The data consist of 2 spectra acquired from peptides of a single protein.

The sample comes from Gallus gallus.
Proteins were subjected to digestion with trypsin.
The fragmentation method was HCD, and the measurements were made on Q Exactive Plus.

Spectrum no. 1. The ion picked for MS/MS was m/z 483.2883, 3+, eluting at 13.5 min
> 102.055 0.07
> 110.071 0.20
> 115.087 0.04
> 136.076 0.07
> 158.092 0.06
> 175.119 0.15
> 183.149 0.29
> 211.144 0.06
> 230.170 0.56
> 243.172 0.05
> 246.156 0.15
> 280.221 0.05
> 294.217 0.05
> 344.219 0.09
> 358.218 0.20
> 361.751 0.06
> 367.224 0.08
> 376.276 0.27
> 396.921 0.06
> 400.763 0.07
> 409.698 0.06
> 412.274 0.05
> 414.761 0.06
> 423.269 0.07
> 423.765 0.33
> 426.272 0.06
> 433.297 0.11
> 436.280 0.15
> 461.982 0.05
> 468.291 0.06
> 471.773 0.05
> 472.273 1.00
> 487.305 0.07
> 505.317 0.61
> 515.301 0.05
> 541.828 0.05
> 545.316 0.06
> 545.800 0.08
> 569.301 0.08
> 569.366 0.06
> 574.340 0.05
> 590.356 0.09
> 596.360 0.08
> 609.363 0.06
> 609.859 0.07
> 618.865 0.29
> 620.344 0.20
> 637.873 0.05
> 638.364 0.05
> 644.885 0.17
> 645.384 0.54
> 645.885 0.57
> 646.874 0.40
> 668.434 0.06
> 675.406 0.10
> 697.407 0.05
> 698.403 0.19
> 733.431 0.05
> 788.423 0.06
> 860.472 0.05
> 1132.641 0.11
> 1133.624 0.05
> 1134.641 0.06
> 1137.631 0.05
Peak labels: 376.28 -> y1 +K(tmt) | 505.32 -> y2 +E | 620.34 -> y3 +N(deam) | 733.43 -> y4 +L | 243.17 -> b2^2+ +(tmt)-VR | 358.22 -> b4^2+ +TE | 414.76 -> b5^2+ +L | 472.27 -> b6^2+ +N(deam) | 487.31 -> y2-18 | 569.37 -> b3-17 | 698.40 -> b4-17 | 102.06 -> immonium E | 230.17 -> cleaved tag
Match: (tmt)-VRTELN(deam)EK(tmt)
P(correct): 99%

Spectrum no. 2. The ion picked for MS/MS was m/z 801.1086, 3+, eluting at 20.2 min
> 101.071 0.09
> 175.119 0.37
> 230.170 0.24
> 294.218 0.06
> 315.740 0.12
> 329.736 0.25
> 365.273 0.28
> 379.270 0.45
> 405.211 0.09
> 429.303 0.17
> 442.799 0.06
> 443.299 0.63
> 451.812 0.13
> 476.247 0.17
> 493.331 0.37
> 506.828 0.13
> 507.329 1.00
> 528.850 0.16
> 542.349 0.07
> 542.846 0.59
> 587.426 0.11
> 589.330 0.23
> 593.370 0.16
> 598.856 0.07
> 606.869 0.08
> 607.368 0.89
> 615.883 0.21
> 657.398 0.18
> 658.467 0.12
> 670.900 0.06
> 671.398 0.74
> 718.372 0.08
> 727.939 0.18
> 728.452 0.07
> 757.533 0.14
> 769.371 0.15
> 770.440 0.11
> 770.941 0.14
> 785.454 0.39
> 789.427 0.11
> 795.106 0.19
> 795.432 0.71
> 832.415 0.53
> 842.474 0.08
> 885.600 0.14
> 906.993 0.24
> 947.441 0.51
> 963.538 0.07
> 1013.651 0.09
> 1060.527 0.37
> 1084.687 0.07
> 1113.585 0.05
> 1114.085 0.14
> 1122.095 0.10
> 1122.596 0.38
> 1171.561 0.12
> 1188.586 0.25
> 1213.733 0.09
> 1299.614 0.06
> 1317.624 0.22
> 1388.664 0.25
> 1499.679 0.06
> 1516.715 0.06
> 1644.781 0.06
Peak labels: 175.12 -> y1 +R | 405.21 -> y3 +TE | 476.25 -> y4 +A | 589.33 -> y5 +L | 718.37 -> y6 +E | 832.42 -> y7 +N | 947.44 -> y8 +N(deam) | 1060.53 -> y9 +L | 1188.59 -> y10 +Q | 1317.62 -> y11 +E | 1388.66 -> y12 +A | 1516.72 -> y13 +Q | 1644.78 -> y14 +Q | 587.43 -> b1 +(tmt)-K(tmt) | 294.22 -> b1^2+ | 658.47 -> b2 +A | 329.74 -> b2^2+ | 757.53 -> b3 +V | 379.27 -> b3^2+ | 885.60 -> b4 +Q | 443.30 -> b4^2+ | 1013.65 -> b5 +Q | 507.33 -> b5^2+ | 1084.69 -> b6 +A | 542.85 -> b6^2+ | 1213.73 -> b7 +E | 607.37 -> b7^2+ | 671.40 -> b8^2+ +Q | 727.94 -> b9^2+ +L | 785.45 -> b10^2+ +N(deam) | 842.47 -> b11^2+ +N | 906.99 -> b12^2+ +E | 963.54 -> b13^2+ +L | 1171.56 -> y10-17 | 1299.61 -> y11-18 | 598.86 -> b7-17^2+ | 795.11 -> precursor-18^3+ | 795.43 -> precursor-17^3+ | 101.07 -> immonium Q | 230.17 -> cleaved tag
Match: (tmt)-K(tmt)AVQQAEQLN(deam)NELATER
P(correct): 99%

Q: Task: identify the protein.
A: Myosin-11 (MYH11, P10587).